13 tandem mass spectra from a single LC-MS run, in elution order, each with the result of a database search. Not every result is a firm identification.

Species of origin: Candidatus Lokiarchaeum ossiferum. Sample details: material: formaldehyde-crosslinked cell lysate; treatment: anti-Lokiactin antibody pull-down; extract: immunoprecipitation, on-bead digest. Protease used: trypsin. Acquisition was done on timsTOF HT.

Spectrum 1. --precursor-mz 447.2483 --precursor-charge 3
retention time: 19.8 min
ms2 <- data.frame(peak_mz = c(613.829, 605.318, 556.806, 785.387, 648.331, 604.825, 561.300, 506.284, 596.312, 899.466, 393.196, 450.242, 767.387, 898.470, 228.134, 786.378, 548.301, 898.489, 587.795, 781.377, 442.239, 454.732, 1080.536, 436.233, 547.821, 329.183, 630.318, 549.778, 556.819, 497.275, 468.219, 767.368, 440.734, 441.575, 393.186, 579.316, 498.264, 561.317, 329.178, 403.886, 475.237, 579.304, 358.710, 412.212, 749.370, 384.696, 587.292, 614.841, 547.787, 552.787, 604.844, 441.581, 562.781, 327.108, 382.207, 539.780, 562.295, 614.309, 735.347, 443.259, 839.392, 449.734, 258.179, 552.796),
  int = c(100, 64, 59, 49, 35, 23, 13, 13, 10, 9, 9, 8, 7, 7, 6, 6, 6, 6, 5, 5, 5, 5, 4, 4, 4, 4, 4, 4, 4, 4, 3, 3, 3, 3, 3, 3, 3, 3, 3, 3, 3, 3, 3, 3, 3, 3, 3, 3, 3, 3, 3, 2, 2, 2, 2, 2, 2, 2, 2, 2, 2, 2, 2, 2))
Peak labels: 561.300: y5; 648.331: y6; 785.387: y7; 393.196: y7^2+; 898.470: y8; 449.734: y8^2+; 506.284: y9^2+; 556.806: y10^2+; 613.829: y11^2+; 228.134: b2; 329.183: b3; 258.179: y2-NH3; 630.318: y6-H2O; 767.387: y7-H2O; 440.734: y8-H2O^2+; 497.275: y9-H2O^2+; 548.301: y10-NH3^2+; 604.825: y11-H2O^2+; 605.318: y11-NH3^2+; 441.575: p-NH3^3+
Potential peptides:
1) INTLIHSN(deam)GNKK (confidence 0.55)
2) INTLIHSNGN(deam)KK (confidence 0.20)
The peaks do not settle the modification site.

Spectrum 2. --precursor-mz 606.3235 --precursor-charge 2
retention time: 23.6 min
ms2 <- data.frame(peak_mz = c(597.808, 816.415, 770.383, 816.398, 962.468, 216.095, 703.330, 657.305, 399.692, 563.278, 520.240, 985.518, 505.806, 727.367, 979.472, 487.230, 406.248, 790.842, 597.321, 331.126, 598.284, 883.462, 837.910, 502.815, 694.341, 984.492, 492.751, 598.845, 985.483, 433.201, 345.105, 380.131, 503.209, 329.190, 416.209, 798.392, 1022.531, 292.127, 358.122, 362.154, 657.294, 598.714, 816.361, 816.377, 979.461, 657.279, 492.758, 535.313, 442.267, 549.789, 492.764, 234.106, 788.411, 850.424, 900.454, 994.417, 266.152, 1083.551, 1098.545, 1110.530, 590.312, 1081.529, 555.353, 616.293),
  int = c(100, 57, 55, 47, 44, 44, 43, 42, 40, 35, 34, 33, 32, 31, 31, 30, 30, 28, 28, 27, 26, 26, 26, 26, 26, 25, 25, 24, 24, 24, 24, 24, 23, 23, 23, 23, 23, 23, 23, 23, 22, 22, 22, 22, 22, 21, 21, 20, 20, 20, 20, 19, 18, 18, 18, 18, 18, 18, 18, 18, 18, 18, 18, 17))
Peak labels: 433.201: y4; 520.240: y5; 657.294: y6; 770.383: y7; 883.462: y8; 984.492: y9; 492.758: y9^2+; 1098.545: y10; 549.789: y10^2+; 442.267: b4; 555.353: b5; 503.209: y5-NH3; 1081.529: y10-NH3; 597.321: p-H2O^2+; 597.808: p-NH3^2+
Potential peptides:
1) INTLIHSNGN(deam)K (confidence 0.55)
2) INTLIHSN(deam)GNK (confidence 0.20)
The peaks do not settle the modification site.

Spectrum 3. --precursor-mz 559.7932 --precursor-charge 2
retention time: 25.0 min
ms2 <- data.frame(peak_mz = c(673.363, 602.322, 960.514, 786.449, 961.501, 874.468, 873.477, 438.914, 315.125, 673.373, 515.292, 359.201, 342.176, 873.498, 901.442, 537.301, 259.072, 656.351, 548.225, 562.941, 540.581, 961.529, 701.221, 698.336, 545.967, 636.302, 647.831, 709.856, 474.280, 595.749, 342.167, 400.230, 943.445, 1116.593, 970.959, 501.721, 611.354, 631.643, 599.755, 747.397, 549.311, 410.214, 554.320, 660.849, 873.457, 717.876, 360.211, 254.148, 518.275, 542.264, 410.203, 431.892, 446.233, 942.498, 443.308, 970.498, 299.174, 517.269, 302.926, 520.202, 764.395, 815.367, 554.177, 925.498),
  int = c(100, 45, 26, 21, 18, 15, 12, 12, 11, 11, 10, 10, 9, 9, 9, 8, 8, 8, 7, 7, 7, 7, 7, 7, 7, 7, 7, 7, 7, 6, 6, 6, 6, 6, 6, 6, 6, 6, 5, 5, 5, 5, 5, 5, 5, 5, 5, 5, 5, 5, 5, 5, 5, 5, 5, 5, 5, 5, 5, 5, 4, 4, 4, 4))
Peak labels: 359.201: y3; 515.292: y5; 602.322: y6; 673.363: y7; 786.449: y8; 446.233: b4; 517.269: b5; 342.176: y3-NH3; 315.125: b3-H2O; 254.148: internal GVP
Potential peptides:
1) (carb)-TSTLASGVPSR (confidence 0.80)

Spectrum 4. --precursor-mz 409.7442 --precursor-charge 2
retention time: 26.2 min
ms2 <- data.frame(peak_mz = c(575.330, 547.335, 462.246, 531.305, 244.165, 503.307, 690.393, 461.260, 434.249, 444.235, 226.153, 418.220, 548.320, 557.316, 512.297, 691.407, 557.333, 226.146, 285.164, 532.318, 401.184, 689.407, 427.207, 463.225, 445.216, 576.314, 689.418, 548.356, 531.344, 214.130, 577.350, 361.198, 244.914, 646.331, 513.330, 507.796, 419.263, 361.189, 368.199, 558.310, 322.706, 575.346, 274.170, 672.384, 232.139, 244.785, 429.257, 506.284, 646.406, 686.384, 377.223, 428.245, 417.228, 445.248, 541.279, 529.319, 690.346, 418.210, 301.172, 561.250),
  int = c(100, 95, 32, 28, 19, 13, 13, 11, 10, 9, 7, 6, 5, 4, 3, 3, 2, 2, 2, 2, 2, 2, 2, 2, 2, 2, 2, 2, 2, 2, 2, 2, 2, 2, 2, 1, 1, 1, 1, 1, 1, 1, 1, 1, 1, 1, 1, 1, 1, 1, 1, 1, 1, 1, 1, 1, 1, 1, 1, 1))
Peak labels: 244.165: y2; 462.246: b4; 575.330: b5; 672.384: b6; 226.153: y2-H2O; 444.235: b4-H2O; 445.216: b4-NH3; 557.316: b5-H2O; 558.310: b5-NH3; 434.249: a4; 547.335: a5
Potential peptides:
1) INHPIPK (confidence 0.55)

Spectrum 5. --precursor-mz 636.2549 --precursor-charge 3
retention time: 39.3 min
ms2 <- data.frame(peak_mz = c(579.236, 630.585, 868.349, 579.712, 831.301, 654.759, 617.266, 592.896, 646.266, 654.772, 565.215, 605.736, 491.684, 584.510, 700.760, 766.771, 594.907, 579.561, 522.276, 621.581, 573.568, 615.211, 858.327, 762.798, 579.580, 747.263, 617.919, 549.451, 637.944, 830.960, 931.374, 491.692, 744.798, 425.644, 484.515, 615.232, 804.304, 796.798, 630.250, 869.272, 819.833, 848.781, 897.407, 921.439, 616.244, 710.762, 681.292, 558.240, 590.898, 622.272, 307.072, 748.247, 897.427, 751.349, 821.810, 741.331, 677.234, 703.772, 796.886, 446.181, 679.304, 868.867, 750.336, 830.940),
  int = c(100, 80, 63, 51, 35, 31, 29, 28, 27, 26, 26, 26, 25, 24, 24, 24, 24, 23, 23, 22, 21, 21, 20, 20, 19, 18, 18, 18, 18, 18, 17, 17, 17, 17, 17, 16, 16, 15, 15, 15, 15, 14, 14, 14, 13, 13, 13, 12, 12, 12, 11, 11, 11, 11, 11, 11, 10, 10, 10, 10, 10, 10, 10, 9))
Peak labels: 622.272: y5; 679.304: y6; 750.336: y7; 897.407: y8; 654.772: y11^2+; 762.798: y13^2+; 819.833: y14^2+; 868.349: y15^2+; 579.236: y15^3+; 703.772: y12-NH3^2+; 630.250: p-H2O^3+; 630.585: p-NH3^3+
Potential peptides:
1) GNPNTDPEFFAGDC(cam)TVK, carrying a calcium ion in place of two protons (+37.947 Da) at an undetermined site (confidence 0.40)

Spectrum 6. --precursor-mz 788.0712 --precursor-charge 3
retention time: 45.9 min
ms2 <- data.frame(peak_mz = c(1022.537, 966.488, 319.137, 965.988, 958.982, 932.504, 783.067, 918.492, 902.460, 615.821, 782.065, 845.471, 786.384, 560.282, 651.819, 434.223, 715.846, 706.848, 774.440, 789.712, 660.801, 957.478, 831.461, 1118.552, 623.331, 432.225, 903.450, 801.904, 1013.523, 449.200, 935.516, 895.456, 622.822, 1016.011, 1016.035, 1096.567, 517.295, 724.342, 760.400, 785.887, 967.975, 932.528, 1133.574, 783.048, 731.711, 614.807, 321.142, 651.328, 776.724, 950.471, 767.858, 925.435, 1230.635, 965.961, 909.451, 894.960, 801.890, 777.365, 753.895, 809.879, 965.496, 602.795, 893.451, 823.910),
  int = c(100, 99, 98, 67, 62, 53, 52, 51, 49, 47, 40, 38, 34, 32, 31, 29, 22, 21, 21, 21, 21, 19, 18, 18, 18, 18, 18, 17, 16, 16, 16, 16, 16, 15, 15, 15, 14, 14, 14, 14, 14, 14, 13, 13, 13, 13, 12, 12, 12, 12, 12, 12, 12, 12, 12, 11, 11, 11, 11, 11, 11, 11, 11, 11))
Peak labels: nothing assigned
Potential peptides: unknown

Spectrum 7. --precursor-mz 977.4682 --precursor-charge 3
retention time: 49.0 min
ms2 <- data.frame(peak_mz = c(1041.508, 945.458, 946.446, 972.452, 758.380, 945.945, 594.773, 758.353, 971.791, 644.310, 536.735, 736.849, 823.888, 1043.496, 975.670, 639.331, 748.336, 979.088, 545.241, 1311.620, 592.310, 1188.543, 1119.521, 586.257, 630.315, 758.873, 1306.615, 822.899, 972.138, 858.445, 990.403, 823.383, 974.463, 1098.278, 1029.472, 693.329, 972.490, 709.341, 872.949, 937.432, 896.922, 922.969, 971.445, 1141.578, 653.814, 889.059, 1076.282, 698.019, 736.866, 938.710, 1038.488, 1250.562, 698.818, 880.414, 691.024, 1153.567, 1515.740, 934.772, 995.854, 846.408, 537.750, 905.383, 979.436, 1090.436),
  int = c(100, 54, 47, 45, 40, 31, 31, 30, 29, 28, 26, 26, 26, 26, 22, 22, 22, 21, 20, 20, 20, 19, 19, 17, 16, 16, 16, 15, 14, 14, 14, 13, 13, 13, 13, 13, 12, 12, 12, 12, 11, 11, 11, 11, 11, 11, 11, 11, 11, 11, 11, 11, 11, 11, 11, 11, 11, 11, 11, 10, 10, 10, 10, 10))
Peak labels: 592.310: y5; 1041.508: y9; 1311.620: y12; 1515.740: y14; 758.380: y14^2+; 990.403: b8; 545.241: b9^2+; 1188.543: b10; 594.773: b10^2+; 644.310: b11^2+; 736.849: b13^2+; 945.458: b17^2+; 1119.521: b20^2+; 1306.615: b23^2+; 536.735: b9-NH3^2+; 586.257: b10-NH3^2+; 1029.472: b19-NH3^2+; 971.791: p-NH3^3+
Potential peptides:
1) NMKPEEC(cam)TVVVQGFGNVGQYTC(cam)LTAK (confidence 0.90)

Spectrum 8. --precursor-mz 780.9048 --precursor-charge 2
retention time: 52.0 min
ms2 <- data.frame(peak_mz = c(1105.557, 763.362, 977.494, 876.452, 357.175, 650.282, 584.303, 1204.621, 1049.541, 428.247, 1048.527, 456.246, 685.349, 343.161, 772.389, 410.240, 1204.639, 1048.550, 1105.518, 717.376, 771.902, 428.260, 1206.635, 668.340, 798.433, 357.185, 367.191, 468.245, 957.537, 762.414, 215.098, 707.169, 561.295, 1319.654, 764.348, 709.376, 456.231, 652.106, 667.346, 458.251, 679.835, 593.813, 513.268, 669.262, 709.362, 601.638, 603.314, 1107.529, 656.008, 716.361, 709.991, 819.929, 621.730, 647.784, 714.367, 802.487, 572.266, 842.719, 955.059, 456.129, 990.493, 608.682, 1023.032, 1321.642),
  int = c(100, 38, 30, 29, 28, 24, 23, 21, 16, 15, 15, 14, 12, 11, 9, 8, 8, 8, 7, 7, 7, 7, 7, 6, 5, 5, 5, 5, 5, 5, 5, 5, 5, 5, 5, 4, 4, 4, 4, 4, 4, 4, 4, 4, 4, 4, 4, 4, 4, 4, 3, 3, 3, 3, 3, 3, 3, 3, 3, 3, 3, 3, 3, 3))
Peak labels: nothing assigned
Potential peptides: unidentified

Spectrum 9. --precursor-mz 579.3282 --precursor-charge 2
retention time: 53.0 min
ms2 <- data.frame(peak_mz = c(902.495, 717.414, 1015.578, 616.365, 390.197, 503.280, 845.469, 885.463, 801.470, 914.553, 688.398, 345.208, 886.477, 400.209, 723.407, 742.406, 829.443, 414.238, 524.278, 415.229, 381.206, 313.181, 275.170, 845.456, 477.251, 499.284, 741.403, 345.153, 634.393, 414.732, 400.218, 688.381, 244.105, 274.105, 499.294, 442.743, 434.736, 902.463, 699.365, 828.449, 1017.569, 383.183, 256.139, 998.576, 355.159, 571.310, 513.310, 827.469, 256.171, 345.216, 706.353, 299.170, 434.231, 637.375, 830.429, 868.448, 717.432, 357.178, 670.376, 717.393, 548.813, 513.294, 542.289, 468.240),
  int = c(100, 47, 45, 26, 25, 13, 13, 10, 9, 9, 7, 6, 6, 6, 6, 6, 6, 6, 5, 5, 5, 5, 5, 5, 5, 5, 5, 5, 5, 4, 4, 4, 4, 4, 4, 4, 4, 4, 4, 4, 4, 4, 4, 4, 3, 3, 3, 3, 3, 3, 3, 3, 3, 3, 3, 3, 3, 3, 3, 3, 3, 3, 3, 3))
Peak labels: 275.170: y2; 390.197: y3; 503.280: y4; 616.365: y5; 717.414: y6; 845.469: y7; 902.495: y8; 1015.578: y9; 313.181: b3; 542.289: b5; 827.469: y7-H2O; 828.449: y7-NH3; 414.238: y7-H2O^2+; 885.463: y8-NH3; 442.743: y8-H2O^2+; 499.284: y9-H2O^2+; 524.278: b5-H2O; 299.170: internal LGQ; 357.178: internal LDQ; 400.218: internal LGQT
Potential peptides:
1) (carb)-VLGQTLLDQK (confidence 0.90)

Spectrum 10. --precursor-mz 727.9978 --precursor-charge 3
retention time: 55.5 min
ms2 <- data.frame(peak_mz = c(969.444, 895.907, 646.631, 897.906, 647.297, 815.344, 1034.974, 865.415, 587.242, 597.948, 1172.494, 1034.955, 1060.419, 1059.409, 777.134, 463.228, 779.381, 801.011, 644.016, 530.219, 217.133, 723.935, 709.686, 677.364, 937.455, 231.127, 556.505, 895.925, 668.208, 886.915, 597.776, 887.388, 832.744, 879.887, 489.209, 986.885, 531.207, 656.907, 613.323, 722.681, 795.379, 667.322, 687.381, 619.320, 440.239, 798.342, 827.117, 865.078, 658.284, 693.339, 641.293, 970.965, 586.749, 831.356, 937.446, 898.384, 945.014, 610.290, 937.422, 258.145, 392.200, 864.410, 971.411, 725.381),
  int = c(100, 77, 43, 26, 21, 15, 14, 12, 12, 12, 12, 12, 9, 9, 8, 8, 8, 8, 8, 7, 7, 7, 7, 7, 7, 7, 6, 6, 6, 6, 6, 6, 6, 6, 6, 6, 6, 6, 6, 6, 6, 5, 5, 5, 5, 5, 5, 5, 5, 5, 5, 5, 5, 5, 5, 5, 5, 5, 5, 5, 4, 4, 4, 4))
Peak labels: 815.344: y6; 1059.409: y8; 530.219: y8^2+; 1172.494: y9; 586.749: y9^2+; 895.907: y15^2+; 969.444: y16^2+; 646.631: y16^3+; 1034.955: y17^2+; 392.200: b3; 779.381: b13^2+; 258.145: y2-H2O; 886.915: y15-H2O^2+; 887.388: y15-NH3^2+; 937.446: y16-CH4SO^2+; 217.133: a2; 463.228: internal PVEH; 619.320: internal PVEHGV; 1060.419: y8 isotope
Potential peptides:
1) LMFPVEHGVIEDW(kyn)M(ox)AMEK (confidence 0.25)
2) LMFPVEHGVIEDW(kyn)MAM(ox)EK (confidence 0.15)
The peaks do not settle the modification site.

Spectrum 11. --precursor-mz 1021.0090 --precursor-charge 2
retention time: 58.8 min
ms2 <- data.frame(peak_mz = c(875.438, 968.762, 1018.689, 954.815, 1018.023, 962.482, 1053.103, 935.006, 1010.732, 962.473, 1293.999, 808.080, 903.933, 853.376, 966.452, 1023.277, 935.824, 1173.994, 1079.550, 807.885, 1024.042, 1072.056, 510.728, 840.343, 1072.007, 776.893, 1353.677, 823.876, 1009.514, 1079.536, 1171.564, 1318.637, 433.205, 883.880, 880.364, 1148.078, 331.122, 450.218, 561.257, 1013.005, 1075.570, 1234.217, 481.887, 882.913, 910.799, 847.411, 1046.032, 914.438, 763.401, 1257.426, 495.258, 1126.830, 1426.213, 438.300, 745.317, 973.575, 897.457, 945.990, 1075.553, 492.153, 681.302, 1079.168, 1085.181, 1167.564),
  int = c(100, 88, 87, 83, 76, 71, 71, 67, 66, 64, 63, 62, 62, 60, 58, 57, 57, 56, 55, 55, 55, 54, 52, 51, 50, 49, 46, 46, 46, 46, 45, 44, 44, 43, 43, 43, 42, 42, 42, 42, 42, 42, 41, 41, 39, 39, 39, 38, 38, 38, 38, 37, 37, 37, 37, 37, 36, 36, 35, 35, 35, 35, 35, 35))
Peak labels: 450.218: y4; 875.438: y8; 962.482: y9; 1075.570: y10; 433.205: b4; 561.257: b5; 853.376: b7; 966.452: b8; 1079.536: b9
Potential peptides:
1) N(deam)GFLQEYILSPQTVSSEK (confidence 0.75)

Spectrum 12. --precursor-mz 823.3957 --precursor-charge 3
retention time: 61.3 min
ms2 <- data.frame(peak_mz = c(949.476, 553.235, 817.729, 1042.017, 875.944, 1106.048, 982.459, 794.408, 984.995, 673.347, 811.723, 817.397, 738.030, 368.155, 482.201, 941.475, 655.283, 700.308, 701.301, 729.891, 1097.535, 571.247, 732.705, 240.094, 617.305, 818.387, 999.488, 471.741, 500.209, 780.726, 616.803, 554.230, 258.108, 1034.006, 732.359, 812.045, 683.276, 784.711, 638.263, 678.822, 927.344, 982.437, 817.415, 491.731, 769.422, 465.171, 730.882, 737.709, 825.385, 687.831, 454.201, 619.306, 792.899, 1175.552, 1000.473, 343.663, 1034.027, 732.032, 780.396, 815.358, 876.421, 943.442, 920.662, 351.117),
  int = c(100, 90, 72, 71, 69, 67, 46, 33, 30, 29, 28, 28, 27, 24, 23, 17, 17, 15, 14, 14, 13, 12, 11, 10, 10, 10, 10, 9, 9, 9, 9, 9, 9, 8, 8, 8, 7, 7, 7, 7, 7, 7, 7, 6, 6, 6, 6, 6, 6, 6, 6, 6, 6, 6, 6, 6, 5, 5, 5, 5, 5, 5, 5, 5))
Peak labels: nothing assigned
Potential peptides: no peptide assigned

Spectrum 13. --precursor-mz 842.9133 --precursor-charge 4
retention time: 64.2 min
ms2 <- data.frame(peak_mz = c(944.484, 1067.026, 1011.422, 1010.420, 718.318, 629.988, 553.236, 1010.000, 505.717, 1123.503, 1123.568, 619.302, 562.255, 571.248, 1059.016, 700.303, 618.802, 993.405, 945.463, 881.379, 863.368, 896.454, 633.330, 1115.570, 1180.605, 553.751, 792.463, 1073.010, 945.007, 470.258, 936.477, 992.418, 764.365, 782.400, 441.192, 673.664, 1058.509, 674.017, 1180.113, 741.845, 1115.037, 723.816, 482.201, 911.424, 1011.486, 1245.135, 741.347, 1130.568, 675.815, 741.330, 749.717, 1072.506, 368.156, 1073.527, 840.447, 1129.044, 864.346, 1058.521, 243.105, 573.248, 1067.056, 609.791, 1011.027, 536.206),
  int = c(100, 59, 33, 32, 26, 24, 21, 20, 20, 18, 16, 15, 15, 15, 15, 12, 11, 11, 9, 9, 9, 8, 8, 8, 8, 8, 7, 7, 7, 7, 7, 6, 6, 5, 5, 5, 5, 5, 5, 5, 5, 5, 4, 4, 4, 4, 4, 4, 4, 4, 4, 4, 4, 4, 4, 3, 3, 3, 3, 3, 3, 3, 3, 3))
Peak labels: 792.463: y7; 782.400: y13^2+; 944.484: y16^2+; 629.988: y16^3+; 1010.000: y17^2+; 673.664: y17^3+; 1067.026: y18^2+; 1123.568: y19^2+; 1180.113: y20^2+; 571.248: b5; 718.318: b6; 881.379: b7; 1010.420: b8; 1123.503: b9; 1058.509: y18-NH3^2+; 1115.037: y19-NH3^2+; 368.156: b3-H2O; 482.201: b4-H2O; 553.236: b5-H2O; 700.303: b6-H2O; 863.368: b7-H2O; 864.346: b7-NH3; 992.418: b8-H2O; 993.405: b8-NH3; 470.258: internal EILN; 1011.422: b8 isotope; 1180.605: y20^2+ isotope
Potential peptides:
1) EQQNAFYEILNMPNLNEEQRN(deam)GFIQSLK (confidence 0.70)
2) EQQNAFYEILNMPNLN(deam)EEQRNGFIQSLK (confidence 0.10)
The peaks do not settle the modification site.